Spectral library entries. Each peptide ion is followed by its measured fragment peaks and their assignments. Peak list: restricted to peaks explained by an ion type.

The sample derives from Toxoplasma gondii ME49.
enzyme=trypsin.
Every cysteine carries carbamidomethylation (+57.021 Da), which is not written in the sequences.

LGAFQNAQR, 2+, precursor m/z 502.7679
- 171.113 | 6168 [b2]
- 175.119 | 6636 [y1]
- 242.150 | 3205 [b3]
- 303.177 | 2319 [y2]
- 374.215 | 1883 [y3]
- 389.218 | 1487 [b4]
- 488.257 | 5603 [y4]
- 616.317 | 8626 [y5]
- 763.385 | 8418 [y6]
- 834.422 | 5329 [y7]
- 891.443 | 9999 [y8]
Confidence: high